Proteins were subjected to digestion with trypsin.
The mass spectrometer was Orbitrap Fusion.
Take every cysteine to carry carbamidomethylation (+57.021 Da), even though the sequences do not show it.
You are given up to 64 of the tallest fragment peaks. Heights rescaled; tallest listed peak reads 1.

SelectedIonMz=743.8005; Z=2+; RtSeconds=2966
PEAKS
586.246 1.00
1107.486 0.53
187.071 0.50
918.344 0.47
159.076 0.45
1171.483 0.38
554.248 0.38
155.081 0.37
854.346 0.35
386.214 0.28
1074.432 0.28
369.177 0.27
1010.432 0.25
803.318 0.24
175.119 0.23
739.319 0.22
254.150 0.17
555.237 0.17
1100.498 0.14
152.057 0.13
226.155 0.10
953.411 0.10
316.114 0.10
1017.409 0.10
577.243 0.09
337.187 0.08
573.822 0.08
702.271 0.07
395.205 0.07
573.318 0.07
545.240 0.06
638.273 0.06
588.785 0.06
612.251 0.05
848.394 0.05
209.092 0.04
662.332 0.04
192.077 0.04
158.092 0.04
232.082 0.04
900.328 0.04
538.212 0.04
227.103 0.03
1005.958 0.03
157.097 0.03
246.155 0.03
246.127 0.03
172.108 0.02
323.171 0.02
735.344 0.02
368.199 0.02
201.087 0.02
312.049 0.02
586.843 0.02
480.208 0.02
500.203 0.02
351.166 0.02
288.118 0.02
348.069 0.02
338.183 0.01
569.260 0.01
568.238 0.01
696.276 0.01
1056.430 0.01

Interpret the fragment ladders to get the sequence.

Precursor (2+) at m/z 743.8005: neutral mass 1485.586 Da.

The y ladder begins at 19.018 (water plus a proton) and is read from the C-terminus:
y1 175.119: +156.101 = R
y2 338.183: +163.064 = Y
y3 395.205: +57.022 = G
y4 555.237: +160.032 = C(+57.02)
y5 702.271: +147.034 = M(+15.99)
y6 803.318: +101.047 = T
y7 918.344: +115.026 = D
y8 1017.409: +99.065 = V
y9 1074.432: +57.023 = G
y10 1171.483: +97.051 = P
The last y ion falls 315.11 short of MH+, which corresponds to a gap that could be E + W

b ladder, starting at 1.007 for a proton, read from the N-terminus:
b? 187.071: +186.064 = a gap that could be W, or A + D, or E + G
b? 316.114: +129.043 = E
b? 569.260: +253.146 = a gap that could be P + R

Putting the steps together: [186.064]EPGVDTM[+15.9949]CGYR. This is not a full sequence.

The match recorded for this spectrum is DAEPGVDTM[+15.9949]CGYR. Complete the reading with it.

The gap of 186.064 is DA, calculated 186.064.
Its calculated mass is 1485.586 Da, and the precursor gives 1485.586.

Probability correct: 99%
Annotated peaks:
| m/z | ion |
|---|---|
| 155.081 | int. PG |
| 157.097 | int. GV |
| 158.092 | y1-NH3 |
| 159.076 | a2 |
| 175.119 | y1 |
| 187.071 | b2 |
| 201.087 | int. AE |
| 209.092 | int. EP-H2O |
| 227.103 | int. EP |
| 254.150 | int. PGV |
| 288.118 | a3 |
| 316.114 | b3 |
| 338.183 | y2 |
| 369.177 | int. PGVD |
| 395.205 | y3 |
| 500.203 | y8-H2O^2+ |
| 538.212 | y4-NH3 |
| 554.248 | y10-CH4SO^2+ |
| 555.237 | y4 |
| 569.260 | b6 |
| 577.243 | y10-H2O^2+ |
| 586.246 | y10^2+ |
| 638.273 | y5-CH4SO |
| 702.271 | y5 |
| 739.319 | y6-CH4SO |
| 803.318 | y6 |
| 854.346 | y7-CH4SO |
| 900.328 | y7-H2O |
| 918.344 | y7 |
| 953.411 | y8-CH4SO |
| 1010.432 | y9-CH4SO |
| 1017.409 | y8 |
| 1056.430 | y9-H2O |
| 1074.432 | y9 |
| 1107.486 | y10-CH4SO |
| 1171.483 | y10 |